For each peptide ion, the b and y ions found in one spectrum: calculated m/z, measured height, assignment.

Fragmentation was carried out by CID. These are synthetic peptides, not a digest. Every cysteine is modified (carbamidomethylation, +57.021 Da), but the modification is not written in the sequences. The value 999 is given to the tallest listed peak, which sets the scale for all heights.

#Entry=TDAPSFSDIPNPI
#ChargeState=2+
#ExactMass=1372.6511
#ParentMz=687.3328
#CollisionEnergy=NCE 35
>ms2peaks
217.082 / 27 = b2;
229.155 / 252 = y2;
288.119 / 59 = b3;
343.198 / 42 = y3;
385.172 / 21 = b4;
440.250 / 865 = y4;
472.204 / 34 = b5;
553.334 / 132 = y5;
619.272 / 371 = b6;
668.361 / 213 = y6;
706.304 / 64 = b7;
755.393 / 475 = y7;
821.331 / 146 = b8;
902.462 / 49 = y8;
934.415 / 999 = b9;
989.494 / 25 = y9;
1031.468 / 34 = b10;
1086.547 / 140 = y10;
1145.511 / 311 = b11;
1157.584 / 3 = y11;
1242.564 / 18 = b12;
1272.611 / 5 = y12

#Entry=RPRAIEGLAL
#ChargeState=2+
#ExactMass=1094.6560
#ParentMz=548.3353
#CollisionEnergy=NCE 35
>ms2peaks
203.139 / 77 = y2;
254.161 / 218 = b2;
297.695 / 54 = b5^2+;
316.223 / 8 = y3;
362.217 / 582 = b6^2+;
373.245 / 15 = y4;
390.727 / 123 = b7^2+;
410.262 / 45 = b3;
447.269 / 444 = b8^2+;
470.285 / 22 = y9^2+;
481.299 / 36 = b4;
482.788 / 999 = b9^2+;
502.287 / 23 = y5;
594.383 / 20 = b5;
615.371 / 12 = y6;
686.408 / 11 = y7;
723.426 / 10 = b6;
780.448 / 18 = b7;
842.509 / 259 = y8;
893.532 / 36 = b8;
939.562 / 155 = y9;
964.569 / 25 = b9

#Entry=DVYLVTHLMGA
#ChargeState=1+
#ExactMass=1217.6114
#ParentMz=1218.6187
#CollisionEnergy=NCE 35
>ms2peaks
378.166 / 11 = b3;
391.201 / 6 = y4;
491.250 / 47 = b4;
528.260 / 69 = y5;
590.318 / 28 = b5;
629.308 / 116 = y6;
691.366 / 45 = b6;
728.376 / 41 = y7;
828.425 / 278 = b7;
841.460 / 26 = y8;
941.509 / 999 = b8;
1004.523 / 47 = y9;
1072.550 / 942 = b9;
1103.592 / 207 = y10;
1129.571 / 531 = b10

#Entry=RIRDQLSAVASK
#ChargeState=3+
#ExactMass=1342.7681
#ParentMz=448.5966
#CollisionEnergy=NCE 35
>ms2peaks
135.600 / 2 = b2^2+;
147.113 / 90 = y1;
153.095 / 3 = y3^2+;
213.650 / 38 = b3^2+;
234.145 / 145 = y2;
270.192 / 17 = b2;
271.164 / 413 = b4^2+;
281.663 / 3 = y6^2+;
305.182 / 74 = y3;
335.193 / 44 = b5^2+;
338.205 / 7 = y7^2+;
391.735 / 38 = b6^2+;
402.235 / 6 = y8^2+;
404.250 / 33 = y4;
426.294 / 38 = b3;
435.251 / 31 = b7^2+;
459.748 / 5 = y9^2+;
470.770 / 249 = b8^2+;
475.287 / 32 = y5;
520.304 / 512 = b9^2+;
537.799 / 12 = y10^2+;
541.320 / 115 = b4;
555.823 / 999 = b10^2+;
562.320 / 88 = y6;
594.341 / 38 = y11^2+;
599.339 / 760 = b11^2+;
669.379 / 1 = b5;
675.404 / 23 = y7;
782.463 / 1 = b6;
803.462 / 73 = y8;
869.495 / 2 = b7;
918.489 / 3 = y9;
940.532 / 4 = b8;
1039.601 / 3 = b9;
1110.638 / 1 = b10

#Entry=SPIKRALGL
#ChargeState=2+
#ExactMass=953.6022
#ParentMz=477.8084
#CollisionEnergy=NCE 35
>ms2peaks
132.102 / 1 = y1;
185.092 / 103 = b2;
189.123 / 61 = y2;
265.176 / 6 = y5^2+;
298.176 / 109 = b3;
302.207 / 19 = y3;
327.208 / 22 = b6^2+;
373.245 / 12 = y4;
385.766 / 447 = y7^2+;
412.261 / 266 = b8^2+;
426.271 / 65 = b4;
434.292 / 946 = y8^2+;
529.346 / 424 = y5;
582.372 / 217 = b5;
653.409 / 69 = b6;
657.441 / 999 = y6;
766.493 / 74 = b7;
770.525 / 417 = y7;
823.515 / 24 = b8;
867.577 / 16 = y8

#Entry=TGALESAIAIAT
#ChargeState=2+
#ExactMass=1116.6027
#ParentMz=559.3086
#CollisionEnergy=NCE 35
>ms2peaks
159.076 / 4 = b2;
191.103 / 184 = y2;
230.114 / 43 = b3;
304.187 / 47 = y3;
343.198 / 60 = b4;
375.224 / 137 = y4;
472.240 / 154 = b5;
488.308 / 78 = y5;
630.309 / 43 = b7;
646.377 / 53 = y7;
743.393 / 267 = b8;
775.420 / 27 = y8;
814.430 / 153 = b9;
888.504 / 23 = y9;
927.515 / 999 = b10;
959.541 / 3 = y10;
998.552 / 213 = b11;
1016.562 / 5 = y11

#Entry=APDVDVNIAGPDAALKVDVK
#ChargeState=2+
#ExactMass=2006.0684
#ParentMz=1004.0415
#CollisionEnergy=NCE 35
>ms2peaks
284.124 / 9 = b3;
361.208 / 68 = y3;
383.193 / 44 = b4;
460.277 / 88 = y4;
498.219 / 147 = b5;
528.308 / 20 = y10^2+;
588.372 / 97 = y5;
592.338 / 22 = y12^2+;
597.288 / 94 = b6;
648.880 / 8 = y13^2+;
701.456 / 80 = y6;
711.331 / 94 = b7;
755.435 / 137 = y15^2+;
772.493 / 74 = y7;
774.407 / 24 = b16^2+;
812.949 / 63 = y16^2+;
823.941 / 47 = b17^2+;
824.415 / 246 = b8;
843.530 / 360 = y8;
862.483 / 281 = y17^2+;
881.455 / 345 = b18^2+;
895.452 / 154 = b9;
919.997 / 398 = y18^2+;
930.989 / 133 = b19^2+;
952.473 / 62 = b10;
958.557 / 49 = y9;
968.523 / 76 = y19^2+;
1049.526 / 7 = b11;
1055.609 / 320 = y10;
1112.631 / 861 = y11;
1164.553 / 185 = b12;
1183.668 / 999 = y12;
1235.590 / 67 = b13;
1296.752 / 196 = y13;
1410.795 / 391 = y14;
1419.711 / 84 = b15;
1509.864 / 138 = y15;
1547.806 / 67 = b16;
1624.891 / 67 = y16;
1646.875 / 103 = b17;
1723.959 / 18 = y17;
1761.902 / 324 = b18;
1838.986 / 12 = y18;
1860.970 / 27 = b19

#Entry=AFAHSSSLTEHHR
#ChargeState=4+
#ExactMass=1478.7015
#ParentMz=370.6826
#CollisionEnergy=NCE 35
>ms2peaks
150.417 / 1 = y3^3+;
156.593 / 1 = y2^2+;
175.119 / 10 = y1;
193.431 / 1 = y4^3+;
214.108 / 4 = b4^2+;
219.113 / 67 = b2;
225.122 / 12 = y3^2+;
227.114 / 3 = y5^3+;
257.624 / 2 = b5^2+;
264.809 / 1 = y6^3+;
290.150 / 2 = b3;
293.819 / 1 = y7^3+;
301.140 / 2 = b6^2+;
312.178 / 8 = y2;
322.830 / 1 = y8^3+;
340.167 / 17 = y5^2+;
344.656 / 2 = b7^2+;
351.841 / 13 = y9^3+;
390.184 / 2 = b11^3+;
396.709 / 6 = y6^2+;
397.527 / 45 = y10^3+;
421.206 / 999 = y11^3+;
427.209 / 6 = b4;
435.871 / 9 = b12^3+;
440.225 / 22 = y7^2+;
449.237 / 5 = y3;
451.722 / 2 = b9^2+;
470.229 / 420 = y12^3+;
483.741 / 10 = y8^2+;
514.241 / 1 = b5;
527.257 / 62 = y9^2+;
578.279 / 1 = y4;
584.773 / 1 = b11^2+;
595.787 / 2 = y10^2+;
601.273 / 1 = b6;
631.305 / 1 = y11^2+;
653.302 / 1 = b12^2+;
679.327 / 1 = y5;
688.305 / 1 = b7;
792.411 / 1 = y6;
801.389 / 1 = b8;
879.443 / 1 = y7;
1031.479 / 1 = b10

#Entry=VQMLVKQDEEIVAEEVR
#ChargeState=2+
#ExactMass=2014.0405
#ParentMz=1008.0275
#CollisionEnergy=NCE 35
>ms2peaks
359.175 / 77 = b3;
403.230 / 53 = y3;
472.259 / 104 = b4;
532.273 / 62 = y4;
536.279 / 8 = b9^2+;
537.277 / 4 = y9^2+;
571.327 / 119 = b5;
603.310 / 235 = y5;
657.342 / 6 = b11^2+;
658.820 / 6 = y11^2+;
699.422 / 43 = b6;
702.378 / 230 = y6;
706.876 / 18 = b12^2+;
722.868 / 146 = y12^2+;
742.395 / 9 = b13^2+;
772.402 / 99 = y13^2+;
806.916 / 6 = b14^2+;
815.462 / 168 = y7;
827.481 / 119 = b7;
828.944 / 142 = y14^2+;
894.464 / 340 = y15^2+;
920.972 / 24 = b16^2+;
942.508 / 209 = b8;
944.505 / 247 = y8;
958.493 / 45 = y16^2+;
1071.550 / 48 = b9;
1073.547 / 307 = y9;
1188.574 / 500 = y10;
1200.593 / 56 = b10;
1313.677 / 95 = b11;
1316.633 / 797 = y11;
1412.745 / 109 = b12;
1444.728 / 999 = y12;
1483.782 / 54 = b13;
1543.796 / 304 = y13;
1612.825 / 62 = b14;
1656.880 / 86 = y14;
1741.868 / 79 = b15;
1787.921 / 67 = y15;
1840.936 / 41 = b16;
1915.979 / 3 = y16

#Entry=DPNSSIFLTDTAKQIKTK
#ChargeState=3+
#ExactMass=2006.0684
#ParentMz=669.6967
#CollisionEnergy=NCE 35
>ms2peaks
213.087 / 30 = b2;
245.173 / 2 = y4^2+;
248.160 / 23 = y2;
309.203 / 16 = y5^2+;
327.130 / 36 = b3;
373.250 / 5 = y6^2+;
376.255 / 17 = y3;
414.162 / 86 = b4;
459.293 / 56 = y8^2+;
489.340 / 15 = y4;
501.194 / 44 = b5;
516.806 / 21 = y9^2+;
567.330 / 68 = y10^2+;
614.278 / 65 = b6;
617.398 / 31 = y5;
623.872 / 202 = y11^2+;
697.406 / 838 = y12^2+;
745.493 / 70 = y6;
753.948 / 599 = y13^2+;
759.875 / 21 = b14^2+;
761.346 / 41 = b7;
797.464 / 999 = y14^2+;
816.417 / 33 = b15^2+;
816.530 / 33 = y7;
840.980 / 982 = y15^2+;
874.430 / 43 = b8;
880.465 / 61 = b16^2+;
898.002 / 819 = y16^2+;
917.578 / 27 = y8;
930.989 / 32 = b17^2+;
975.478 / 15 = b9;
1032.605 / 14 = y9;
1090.505 / 9 = b10;
1133.652 / 15 = y10;
1191.553 / 3 = b11;
1246.737 / 3 = y11;
1262.590 / 2 = b12;
1390.685 / 1 = b13;
1393.805 / 1 = y12;
1631.828 / 3 = b15

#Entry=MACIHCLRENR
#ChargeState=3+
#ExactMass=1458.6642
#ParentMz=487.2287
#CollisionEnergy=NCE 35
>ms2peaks
175.119 / 58 = y1;
203.085 / 50 = b2;
209.606 / 1 = y3^2+;
287.656 / 6 = y4^2+;
289.162 / 59 = y2;
307.133 / 1 = b5^2+;
344.198 / 15 = y5^2+;
363.116 / 101 = b3;
387.148 / 2 = b6^2+;
418.204 / 11 = y3;
424.214 / 113 = y6^2+;
443.690 / 202 = b7^2+;
476.200 / 38 = b4;
492.743 / 47 = y7^2+;
521.741 / 5 = b8^2+;
549.285 / 250 = y8^2+;
574.306 / 2 = y4;
586.262 / 68 = b9^2+;
613.258 / 25 = b5;
629.301 / 999 = y9^2+;
643.284 / 14 = b10^2+;
664.819 / 607 = y10^2+;
687.390 / 2 = y5;
773.289 / 3 = b6;
847.420 / 1 = y6;
886.373 / 2 = b7;
1042.474 / 1 = b8;
1171.517 / 1 = b9

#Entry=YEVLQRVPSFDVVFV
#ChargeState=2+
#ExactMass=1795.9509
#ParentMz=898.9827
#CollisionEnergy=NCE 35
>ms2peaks
265.155 / 19 = y2;
293.113 / 11 = b2;
364.223 / 13 = y3;
392.182 / 20 = b3;
463.292 / 7 = y4;
493.277 / 2 = b8^2+;
505.266 / 10 = b4;
578.318 / 9 = y5;
582.824 / 3 = y10^2+;
610.327 / 11 = b10^2+;
633.324 / 14 = b5;
667.841 / 114 = b11^2+;
703.396 / 78 = y12^2+;
717.375 / 551 = b12^2+;
725.387 / 16 = y6;
752.930 / 137 = y13^2+;
766.909 / 999 = b13^2+;
789.425 / 52 = b6;
812.419 / 13 = y7;
840.443 / 358 = b14^2+;
888.494 / 209 = b7;
909.472 / 130 = y8;
985.547 / 12 = b8;
1008.540 / 25 = y9;
1072.579 / 16 = b9;
1164.641 / 27 = y10;
1219.647 / 60 = b10;
1292.700 / 16 = y11;
1334.674 / 23 = b11;
1405.784 / 13 = y12;
1433.742 / 83 = b12;
1504.852 / 4 = y13;
1532.811 / 121 = b13;
1679.879 / 1 = b14

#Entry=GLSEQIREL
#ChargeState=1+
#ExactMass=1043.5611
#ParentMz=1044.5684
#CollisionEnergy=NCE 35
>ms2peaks
387.187 / 54 = b4;
417.246 / 60 = y3;
515.246 / 110 = b5;
530.330 / 116 = y4;
628.330 / 179 = b6;
658.388 / 669 = y5;
784.431 / 720 = b7;
787.431 / 70 = y6;
874.463 / 113 = y7;
913.474 / 999 = b8;
987.547 / 38 = y8